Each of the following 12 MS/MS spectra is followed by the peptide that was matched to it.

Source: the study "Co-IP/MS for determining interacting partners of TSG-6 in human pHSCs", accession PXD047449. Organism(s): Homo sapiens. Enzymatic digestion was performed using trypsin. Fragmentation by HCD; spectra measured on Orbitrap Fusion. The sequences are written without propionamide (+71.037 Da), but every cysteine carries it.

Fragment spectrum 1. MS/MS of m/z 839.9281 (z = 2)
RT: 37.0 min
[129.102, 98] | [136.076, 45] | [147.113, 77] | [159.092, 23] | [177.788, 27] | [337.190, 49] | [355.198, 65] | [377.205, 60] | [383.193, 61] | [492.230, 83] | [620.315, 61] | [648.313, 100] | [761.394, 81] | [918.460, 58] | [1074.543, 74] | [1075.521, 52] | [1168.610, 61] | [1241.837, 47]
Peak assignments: 147.11 y1 +K; 377.21 y3 +TE; 492.23 y4 +D; 918.46 y8; 1168.61 y10 +HI; 383.19 b4; 648.31 b6 +QH; 761.39 b7 +I; 1074.54 b10 +QNA; 129.10 y1-H2O; 355.20 a4; 620.32 a6
Possible sequences:
1. [Gln->pyro-Glu]-QASIQHIQNAIDTEK (prob. 99%)
Modifications: cyclisation to pyroglutamate on the N-terminus
Chemical formula: C71H115N21O26
Calculated mass: 1677.8322 Da
Mass error: +5.6 ppm
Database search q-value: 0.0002
Order taken from the database: Q1-I4, Q8-A10, T13-E14

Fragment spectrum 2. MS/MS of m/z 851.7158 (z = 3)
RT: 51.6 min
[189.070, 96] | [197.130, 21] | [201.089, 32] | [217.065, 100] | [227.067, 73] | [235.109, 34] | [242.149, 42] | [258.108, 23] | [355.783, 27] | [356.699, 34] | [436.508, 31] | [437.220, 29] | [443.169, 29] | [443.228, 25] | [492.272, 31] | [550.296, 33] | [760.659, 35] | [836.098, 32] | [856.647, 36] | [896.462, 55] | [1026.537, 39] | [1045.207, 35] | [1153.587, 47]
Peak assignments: 437.22 y3 +FDR; 550.30 y4 +L; 896.46 y7 +AFQ; 1153.59 y9 +KE; 217.07 b1 +[Acetyl]-C; 189.07 a1
Possible sequences:
1. [Acetyl]-CDFTEDQTAEFKEAFQLFDR (prob. 90%)
Modifications: acetylation on the N-terminus
Chemical formula: C113H161N27O39S
Calculated mass: 2552.1166 Da
Mass error: +3.5 ppm
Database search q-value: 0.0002
Order taken from the database: D2-F11, K12-E13, A14-Q16, F18-R20

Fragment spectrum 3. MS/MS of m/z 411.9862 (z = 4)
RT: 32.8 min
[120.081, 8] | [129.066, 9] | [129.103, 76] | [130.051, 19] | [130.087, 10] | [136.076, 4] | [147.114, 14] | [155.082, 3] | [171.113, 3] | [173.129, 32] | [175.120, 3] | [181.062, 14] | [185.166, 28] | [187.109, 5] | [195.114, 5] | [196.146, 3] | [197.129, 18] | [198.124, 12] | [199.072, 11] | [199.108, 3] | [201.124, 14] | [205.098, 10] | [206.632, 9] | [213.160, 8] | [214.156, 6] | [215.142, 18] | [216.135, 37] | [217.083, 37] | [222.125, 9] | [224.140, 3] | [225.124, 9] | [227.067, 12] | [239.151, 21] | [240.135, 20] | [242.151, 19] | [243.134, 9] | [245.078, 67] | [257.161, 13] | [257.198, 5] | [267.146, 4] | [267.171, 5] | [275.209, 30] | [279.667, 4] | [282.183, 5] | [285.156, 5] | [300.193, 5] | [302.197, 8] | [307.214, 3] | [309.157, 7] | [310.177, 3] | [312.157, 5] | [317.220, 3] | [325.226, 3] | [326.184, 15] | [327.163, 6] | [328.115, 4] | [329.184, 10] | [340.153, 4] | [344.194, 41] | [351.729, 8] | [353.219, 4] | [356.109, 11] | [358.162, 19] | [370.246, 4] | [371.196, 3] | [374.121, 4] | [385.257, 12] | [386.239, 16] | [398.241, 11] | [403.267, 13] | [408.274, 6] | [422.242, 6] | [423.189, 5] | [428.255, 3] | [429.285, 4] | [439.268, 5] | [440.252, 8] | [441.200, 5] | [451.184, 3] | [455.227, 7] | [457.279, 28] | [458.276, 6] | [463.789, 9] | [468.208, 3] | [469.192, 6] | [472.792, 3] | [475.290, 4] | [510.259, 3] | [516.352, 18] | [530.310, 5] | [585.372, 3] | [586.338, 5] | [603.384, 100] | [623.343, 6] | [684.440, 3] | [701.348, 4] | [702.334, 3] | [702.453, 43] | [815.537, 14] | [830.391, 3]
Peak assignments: 147.11 y1 +K; 275.21 y2 +K; 403.27 y3 +Q; 516.35 y4 +L; 603.38 y5 +S; 302.20 y5^2; 702.45 y6 +V; 351.73 y6^2; 815.54 y7 +L; 408.27 y7^2; 472.79 y8^2 +E; 530.31 y9^2 +D; 216.14 b2 +SK; 344.19 b3 +Q; 457.28 b4 +L; 701.35 b6 +ED; 830.39 b7 +E; 129.10 y1-H2O; 130.09 y1-NH3; 257.20 y2-H2O; 385.26 y3-H2O; 386.24 y3-NH3; 585.37 y5-H2O; 684.44 y6-H2O; 463.79 y8-H2O^2; 198.12 b2-H2O; 199.11 b2-NH3; 326.18 b3-H2O; 327.16 b3-NH3; 439.27 b4-H2O; 440.25 b4-NH3; 429.29 a4; 282.18 int LVS-H2O; 300.19 int LVS; 329.18 int SLQ; 340.15 int LED-H2O; 356.11 int EDE-H2O; 358.16 int LED; 370.25 int KQL; 371.20 int QLE; 374.12 int EDE
Possible sequences:
1. SKQLEDELVSLQKK (prob. 99%)
Modifications: none
Chemical formula: C71H125N19O25
Calculated mass: 1643.9094 Da
Mass error: +3.8 ppm
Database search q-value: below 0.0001
Order taken from the database: S1-K2

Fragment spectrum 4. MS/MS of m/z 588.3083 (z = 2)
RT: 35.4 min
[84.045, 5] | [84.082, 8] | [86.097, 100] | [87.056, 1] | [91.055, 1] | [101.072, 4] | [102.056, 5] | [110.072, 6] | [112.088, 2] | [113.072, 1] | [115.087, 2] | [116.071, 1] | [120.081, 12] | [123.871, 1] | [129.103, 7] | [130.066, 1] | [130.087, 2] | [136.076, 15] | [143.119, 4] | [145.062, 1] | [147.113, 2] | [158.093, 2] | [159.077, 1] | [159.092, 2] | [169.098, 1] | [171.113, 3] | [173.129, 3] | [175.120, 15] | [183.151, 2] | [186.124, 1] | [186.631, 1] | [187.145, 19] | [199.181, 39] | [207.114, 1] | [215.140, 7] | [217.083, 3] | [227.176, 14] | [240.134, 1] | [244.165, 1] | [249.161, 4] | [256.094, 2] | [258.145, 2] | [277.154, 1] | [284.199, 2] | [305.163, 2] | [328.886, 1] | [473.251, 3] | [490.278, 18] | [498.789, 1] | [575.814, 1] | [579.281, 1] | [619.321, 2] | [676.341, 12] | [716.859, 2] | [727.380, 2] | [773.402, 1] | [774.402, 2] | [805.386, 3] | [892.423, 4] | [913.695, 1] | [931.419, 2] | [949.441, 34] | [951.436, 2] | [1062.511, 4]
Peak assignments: 175.12 y1 +R; 490.28 y4 +PAF; 619.32 y5 +E; 676.34 y6 +G; 805.39 y7 +E; 892.42 y8 +S; 949.44 y9 +G; 227.18 b2 +IL; 284.20 b3 +G; 158.09 y1-NH3; 305.16 y2-NH3; 473.25 y4-NH3; 199.18 a2; 143.12 int LG-CO; 145.06 int GS; 169.10 int PA; 171.11 int LG; 217.08 int SE; 240.13 int LGS-H2O; 258.15 int LGS; 84.05 imm(E-H2O); 86.10 imm(L/I); 102.06 imm(E); 112.09 imm(R-NH3); 120.08 imm(F)
Possible sequences:
1. ILGSEGEPAFR (prob. 99%)
Modifications: none
Chemical formula: C52H82N14O17
Calculated mass: 1174.5982 Da
Mass error: +3.2 ppm
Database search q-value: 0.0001
Order taken from the database: P8-F10

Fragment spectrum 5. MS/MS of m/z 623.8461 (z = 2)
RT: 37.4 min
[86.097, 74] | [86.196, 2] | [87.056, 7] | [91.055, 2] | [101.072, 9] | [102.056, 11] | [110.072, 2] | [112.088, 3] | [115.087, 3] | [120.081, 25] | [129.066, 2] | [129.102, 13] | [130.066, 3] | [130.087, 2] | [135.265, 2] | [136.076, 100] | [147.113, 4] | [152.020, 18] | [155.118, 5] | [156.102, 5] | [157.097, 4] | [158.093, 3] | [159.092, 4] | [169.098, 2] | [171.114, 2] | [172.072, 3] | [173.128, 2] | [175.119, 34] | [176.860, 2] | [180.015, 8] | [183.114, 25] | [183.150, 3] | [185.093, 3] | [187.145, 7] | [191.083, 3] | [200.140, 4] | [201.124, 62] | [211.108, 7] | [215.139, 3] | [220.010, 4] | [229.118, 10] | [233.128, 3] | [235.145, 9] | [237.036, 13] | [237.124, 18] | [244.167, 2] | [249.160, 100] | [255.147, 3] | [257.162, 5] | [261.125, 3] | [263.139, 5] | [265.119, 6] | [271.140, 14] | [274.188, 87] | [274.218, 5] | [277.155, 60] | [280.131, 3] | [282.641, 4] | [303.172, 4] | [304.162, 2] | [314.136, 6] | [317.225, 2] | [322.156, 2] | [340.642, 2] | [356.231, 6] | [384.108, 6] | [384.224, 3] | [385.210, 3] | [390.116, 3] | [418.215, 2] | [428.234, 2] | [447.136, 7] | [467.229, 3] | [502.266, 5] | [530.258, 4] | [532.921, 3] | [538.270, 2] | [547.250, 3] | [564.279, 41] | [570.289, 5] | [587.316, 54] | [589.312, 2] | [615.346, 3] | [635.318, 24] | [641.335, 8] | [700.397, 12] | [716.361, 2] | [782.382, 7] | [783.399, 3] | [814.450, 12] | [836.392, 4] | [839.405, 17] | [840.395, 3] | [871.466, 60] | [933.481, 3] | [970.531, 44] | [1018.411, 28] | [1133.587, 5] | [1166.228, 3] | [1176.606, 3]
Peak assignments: 175.12 y1 +R; 274.19 y2 +V; 587.32 y5 +PTD; 700.40 y6 +L; 814.45 y7 +N; 871.47 y8 +G; 970.53 y9 +V; 1133.59 y10 +Y; 277.16 b2 +IY; 158.09 y1-NH3; 257.16 y2-NH3; 570.29 y5-NH3; 530.26 b5-NH3; 249.16 a2; 129.10 int VG-CO; 157.10 int VG; 172.07 int GN; 235.15 int YV-CO; 263.14 int YV; 271.14 int VGN; 314.14 int PTD; 384.22 int VGNL; 86.10 imm(L/I); 87.06 imm(N); 112.09 imm(R-NH3); 136.08 imm(Y)
Possible sequences:
1. IYVGNLPTDVR (prob. 99%)
Modifications: none
Chemical formula: C56H91N15O17
Calculated mass: 1245.6717 Da
Mass error: +4.7 ppm
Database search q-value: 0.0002
Order taken from the database: P7-D9

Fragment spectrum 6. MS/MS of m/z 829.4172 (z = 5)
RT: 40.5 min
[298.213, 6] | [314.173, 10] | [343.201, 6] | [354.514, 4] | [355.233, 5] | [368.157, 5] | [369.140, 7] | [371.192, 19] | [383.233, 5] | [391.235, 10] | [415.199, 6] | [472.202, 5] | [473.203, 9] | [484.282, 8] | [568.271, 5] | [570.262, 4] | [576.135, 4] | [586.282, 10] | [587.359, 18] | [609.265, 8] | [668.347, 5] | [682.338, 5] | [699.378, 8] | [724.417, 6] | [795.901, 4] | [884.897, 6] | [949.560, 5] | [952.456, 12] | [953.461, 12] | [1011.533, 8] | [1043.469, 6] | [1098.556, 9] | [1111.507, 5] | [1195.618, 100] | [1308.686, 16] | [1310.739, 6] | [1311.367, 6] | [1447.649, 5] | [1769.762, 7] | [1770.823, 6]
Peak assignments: 391.24 y3 +FPK; 587.36 y5 +PV; 724.42 y6 +H; 1011.53 y9 +GTE; 1098.56 y10 +S; 1195.62 y11 +P; 1308.69 y12 +I; 668.35 b6; 1043.47 b9 +M[Oxidation]EV; 884.90 b15^2; 314.17 int AEI; 368.16 int TEH; 371.19 int GAEI; 383.23 int PATL; 472.20 int PSGTE; 609.27 int PSGTEH
Possible sequences:
1. SSEHKVM[Oxidation]EVTFQGEYPATLVSQGAEIIPSGTEHPVFPK (prob. 90%)
Modifications: oxidation on M7
Chemical formula: C185H284N46O60S
Calculated mass: 4142.0307 Da
Mass error: +4.6 ppm
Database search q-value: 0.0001
Order taken from the database: S1-V6, M7-V9, T10-Y15, P16-I26, G30-E32, P34-V35, F36-K38

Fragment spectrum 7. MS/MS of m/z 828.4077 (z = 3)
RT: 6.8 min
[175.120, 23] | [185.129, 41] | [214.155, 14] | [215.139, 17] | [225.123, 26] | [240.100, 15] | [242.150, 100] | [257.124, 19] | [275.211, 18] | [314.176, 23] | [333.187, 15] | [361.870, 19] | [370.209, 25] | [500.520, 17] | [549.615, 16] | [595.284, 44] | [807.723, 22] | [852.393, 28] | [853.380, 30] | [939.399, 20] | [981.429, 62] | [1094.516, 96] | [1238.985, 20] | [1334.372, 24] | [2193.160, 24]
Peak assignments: 175.12 y1 +R; 595.28 y4 +EYQ; 852.39 y6 +QE; 981.43 y7 +E; 1094.52 y8 +L; 242.15 b2 +LQ; 370.21 b3 +Q; 225.12 b2-NH3; 214.16 a2; 257.12 int QQ
Possible sequences:
1. LQQLFNHTM[Oxidation]FILEQEEYQR (prob. 90%)
Modifications: oxidation on M9
Chemical formula: C111H167N29O34S
Calculated mass: 2482.1951 Da
Mass error: +2.5 ppm
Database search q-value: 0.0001
Order taken from the database: L1-Q2, L4-I11, Q14-E15, E16-Q18

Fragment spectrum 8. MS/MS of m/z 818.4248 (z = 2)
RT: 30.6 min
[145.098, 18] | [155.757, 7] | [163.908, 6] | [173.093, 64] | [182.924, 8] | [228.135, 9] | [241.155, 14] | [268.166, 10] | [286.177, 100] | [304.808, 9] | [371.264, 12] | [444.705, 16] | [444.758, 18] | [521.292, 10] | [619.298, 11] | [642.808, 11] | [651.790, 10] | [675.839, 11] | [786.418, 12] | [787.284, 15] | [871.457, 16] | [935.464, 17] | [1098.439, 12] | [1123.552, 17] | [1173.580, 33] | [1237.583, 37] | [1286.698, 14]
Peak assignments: 521.29 y4; 935.46 y8; 1123.55 y10 +ST; 1237.58 y11 +N; 619.30 y11^2; 675.84 y12^2 +I; 173.09 b2 +TA; 286.18 b3 +L; 268.17 b3-H2O; 145.10 a2; 228.14 int IN
Possible sequences:
1. TALINSTGEEVAM[Oxidation]RK (prob. 90%)
Modifications: oxidation on M13
Chemical formula: C67H118N20O25S
Calculated mass: 1634.8298 Da
Mass error: +3.2 ppm
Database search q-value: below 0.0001
Order taken from the database: T1-A2, S6-T7, G8-V11, A12-K15

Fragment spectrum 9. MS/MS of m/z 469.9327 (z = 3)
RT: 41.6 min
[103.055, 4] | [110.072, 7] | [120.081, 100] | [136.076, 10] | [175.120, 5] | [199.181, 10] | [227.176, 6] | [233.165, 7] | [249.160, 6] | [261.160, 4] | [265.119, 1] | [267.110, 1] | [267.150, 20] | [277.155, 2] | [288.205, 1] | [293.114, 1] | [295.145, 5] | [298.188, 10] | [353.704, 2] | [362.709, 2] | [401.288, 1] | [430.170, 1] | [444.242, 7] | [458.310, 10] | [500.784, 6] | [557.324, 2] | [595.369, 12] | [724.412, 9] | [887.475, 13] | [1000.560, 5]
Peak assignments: 175.12 y1 +R; 288.21 y2 +L; 401.29 y3 +L; 458.31 y4 +G; 595.37 y5 +H; 298.19 y5^2; 724.41 y6 +E; 362.71 y6^2; 887.48 y7 +Y; 444.24 y7^2; 1000.56 y8 +L; 500.78 y8^2; 557.32 y9^2 +I; 295.15 b2 +FF; 353.70 y6-H2O^2; 267.15 a2; 199.18 int IL-CO; 227.18 int IL; 233.17 int FI-CO; 249.16 int LY-CO; 261.16 int FI; 265.12 int YE-CO; 267.11 int EH; 277.16 int LY; 293.11 int YE; 110.07 imm(H); 120.08 imm(F); 136.08 imm(Y)
Possible sequences:
1. FFILYEHGLLR (prob. 99%)
Modifications: none
Chemical formula: C70H102N16O15
Calculated mass: 1406.7711 Da
Mass error: +3.7 ppm
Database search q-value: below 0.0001
Order taken from the database: none

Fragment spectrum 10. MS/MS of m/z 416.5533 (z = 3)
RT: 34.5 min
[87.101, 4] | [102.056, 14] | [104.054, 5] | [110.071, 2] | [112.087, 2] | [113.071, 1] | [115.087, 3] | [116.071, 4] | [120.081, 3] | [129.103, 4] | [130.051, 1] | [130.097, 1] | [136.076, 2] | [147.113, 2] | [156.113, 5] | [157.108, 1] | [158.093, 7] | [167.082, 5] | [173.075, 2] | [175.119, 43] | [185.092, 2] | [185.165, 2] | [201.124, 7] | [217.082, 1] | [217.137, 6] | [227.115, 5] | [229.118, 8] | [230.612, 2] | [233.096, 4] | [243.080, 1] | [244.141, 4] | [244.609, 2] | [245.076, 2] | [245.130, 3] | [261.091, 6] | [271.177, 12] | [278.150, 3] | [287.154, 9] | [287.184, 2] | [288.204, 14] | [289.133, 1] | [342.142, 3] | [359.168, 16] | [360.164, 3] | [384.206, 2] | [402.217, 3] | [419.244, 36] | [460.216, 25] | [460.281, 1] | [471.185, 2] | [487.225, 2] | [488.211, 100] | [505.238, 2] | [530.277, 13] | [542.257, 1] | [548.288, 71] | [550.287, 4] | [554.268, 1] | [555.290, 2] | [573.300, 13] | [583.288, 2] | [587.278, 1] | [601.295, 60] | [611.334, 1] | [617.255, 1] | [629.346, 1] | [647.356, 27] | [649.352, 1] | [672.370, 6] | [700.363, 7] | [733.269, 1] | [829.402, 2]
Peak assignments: 175.12 y1 +R; 288.20 y2 +I; 419.24 y3 +M; 548.29 y4 +E; 647.36 y5 +V; 244.14 b2 +SR; 359.17 b3 +D; 488.21 b4 +E; 244.61 b4^2; 601.30 b5 +I; 700.36 b6 +V; 829.40 b7 +E; 157.11 y1-H2O; 158.09 y1-NH3; 271.18 y2-NH3; 402.22 y3-NH3; 530.28 y4-H2O; 629.35 y5-H2O; 227.12 b2-NH3; 342.14 b3-NH3; 471.19 b4-NH3; 583.29 b5-H2O; 460.22 a4; 573.30 a5; 672.37 a6; 201.12 int VE-CO; 217.08 int DE-CO; 217.14 int MI-CO; 229.12 int VE; 233.10 int EM-CO; 243.08 int EM-H2O; 245.08 int DE; 245.13 int MI; 261.09 int EM; 102.06 imm(E); 104.05 imm(M); 112.09 imm(R-NH3)
Possible sequences:
1. SRDEIVEMIR (prob. 99%)
Modifications: none
Chemical formula: C51H90N16O18S
Calculated mass: 1246.6340 Da
Mass error: +3.3 ppm
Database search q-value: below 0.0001
Order taken from the database: S1-R2

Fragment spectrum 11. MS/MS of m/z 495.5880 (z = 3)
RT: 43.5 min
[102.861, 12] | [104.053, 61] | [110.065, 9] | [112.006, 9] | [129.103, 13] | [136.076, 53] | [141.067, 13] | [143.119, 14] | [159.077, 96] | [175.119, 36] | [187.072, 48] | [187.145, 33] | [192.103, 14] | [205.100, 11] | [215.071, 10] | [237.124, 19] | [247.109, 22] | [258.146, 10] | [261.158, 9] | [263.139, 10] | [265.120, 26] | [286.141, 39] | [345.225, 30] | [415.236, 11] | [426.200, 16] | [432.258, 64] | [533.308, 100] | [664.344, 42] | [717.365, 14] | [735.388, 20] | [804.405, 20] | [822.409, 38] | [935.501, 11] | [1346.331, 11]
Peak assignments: 175.12 y1 +R; 345.23 y3 +GI; 432.26 y4 +S; 533.31 y5 +T; 664.34 y6 +M; 735.39 y7 +A; 822.41 y8 +S; 935.50 y9 +L; 187.07 b2 +DA; 286.14 b3 +V; 415.24 y4-NH3; 717.37 y7-H2O; 804.41 y8-H2O; 159.08 a2; 258.15 a3; 237.12 int YT-CO; 247.11 int YT-H2O; 263.14 int VY; 265.12 int YT; 104.05 imm(M); 136.08 imm(Y)
Possible sequences:
1. DAVYTLSAMTSGIR (prob. 99%)
Modifications: none
Chemical formula: C63H105N17O22S
Calculated mass: 1483.7341 Da
Mass error: +5.4 ppm
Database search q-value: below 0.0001
Order taken from the database: D1-A2, Y4-T5, G12-I13

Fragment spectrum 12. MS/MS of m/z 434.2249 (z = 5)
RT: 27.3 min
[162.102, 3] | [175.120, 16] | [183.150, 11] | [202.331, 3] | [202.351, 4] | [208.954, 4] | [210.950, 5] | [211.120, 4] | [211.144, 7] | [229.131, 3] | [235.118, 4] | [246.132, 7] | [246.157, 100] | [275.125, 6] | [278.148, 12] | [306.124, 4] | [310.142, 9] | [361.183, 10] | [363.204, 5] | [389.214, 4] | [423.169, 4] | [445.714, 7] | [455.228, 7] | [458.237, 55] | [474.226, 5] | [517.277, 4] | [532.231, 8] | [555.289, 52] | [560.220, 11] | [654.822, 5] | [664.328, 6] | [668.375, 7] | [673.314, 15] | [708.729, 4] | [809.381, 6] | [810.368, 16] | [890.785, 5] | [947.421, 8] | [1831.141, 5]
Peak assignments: 175.12 y1 +R; 246.16 y2 +A; 361.18 y3 +D; 458.24 y4 +P; 555.29 y5 +P; 278.15 y5^2; 668.38 y6 +L; 229.13 y2-NH3; 560.22 b5-NH3; 673.31 b6-NH3; 809.38 b7-H2O; 810.37 b7-NH3; 947.42 b8-NH3; 183.15 int PL-CO; 211.14 int PL; 235.12 int HP; 275.13 int HH; 310.14 int PPD
Possible sequences:
1. QSSHHIHHPLSTHLPPDAR (prob. 90%)
Modifications: none
Chemical formula: C94H143N33O27
Calculated mass: 2166.0831 Da
Mass error: +2.3 ppm
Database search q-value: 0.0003
Order taken from the database: Q1-H13